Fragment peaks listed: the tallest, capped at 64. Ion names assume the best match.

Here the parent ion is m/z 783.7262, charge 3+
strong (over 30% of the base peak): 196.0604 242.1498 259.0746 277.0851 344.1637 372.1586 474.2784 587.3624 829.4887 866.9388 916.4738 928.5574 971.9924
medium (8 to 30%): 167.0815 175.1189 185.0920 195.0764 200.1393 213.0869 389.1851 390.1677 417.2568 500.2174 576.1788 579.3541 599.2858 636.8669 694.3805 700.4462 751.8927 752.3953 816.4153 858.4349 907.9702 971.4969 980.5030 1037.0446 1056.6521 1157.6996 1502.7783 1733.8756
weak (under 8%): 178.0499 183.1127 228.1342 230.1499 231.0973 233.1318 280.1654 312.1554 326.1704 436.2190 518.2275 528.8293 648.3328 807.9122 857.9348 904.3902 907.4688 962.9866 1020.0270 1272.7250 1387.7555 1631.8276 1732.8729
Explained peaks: 175.1189 y1, 417.2568 y4, 474.2784 y5, 587.3624 y6, 700.4462 y7, 829.4887 y8, 928.5574 y9, 1056.6521 y10, 528.8293 y10 2+, 1157.6996 y11, 579.3541 y11 2+, 1272.7250 y12, 636.8669 y12 2+, 1387.7555 y13, 694.3805 y13 2+, 1502.7783 y14, 751.8927 y14 2+, 1631.8276 y15, 816.4153 y15 2+, 1732.8729 y16, 866.9388 y16 2+, 916.4738 y17 2+, 980.5030 y18 2+, 1037.0446 y19 2+, 277.0851 b2, 390.1677 b3, 518.2275 b4, 857.9348 y16-H2O 2+, 907.4688 y17-H2O 2+, 971.4969 y18-H2O 2+, 971.9924 y18-NH3 2+, 213.0869 b2-CH4SO, 259.0746 b2-H2O, 326.1704 b3-CH4SO, 372.1586 b3-H2O, 500.2174 b4-H2O, 599.2858 b5-H2O, 200.1393 QV-CO internal, 228.1342 QV internal, 230.1499 TK internal, 231.0973 TE internal, 242.1498 IQ internal, 389.1851 M(ox)IQ internal, 752.3953 y14 2+ M+1, 858.4349 y16-H2O 2+ M+1, 907.9702 y17-H2O 2+ M+1, 1733.8756 y16 M+1
Ranking:
- EM(ox)IQVTEDDDTKVELLGGGKR: 99%
Modifications: oxidation on M2
Formula: C97H165N27O38S
Cleavages seen: 17 of 20
From protein: Methyl-coenzyme M reductase I subunit beta (mcrB, O27236)
Position in protein: 91-111
Observed mass: 2348.157 Da
Order not fixed by the main ion series: E1-M2, G18-K20

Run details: The sample: organism: SEM1b microbial consortium (Ruminiclostridium thermocellum, Coprothermobacter proteolyticus, Methanothermobacter thermautotrophicus and others); material: cells from culture; medium: spruce cellulose medium; time: 23 h. Digest: trypsin. Tandem mass spectra were obtained on Q Exactive by means of HCD fragmentation.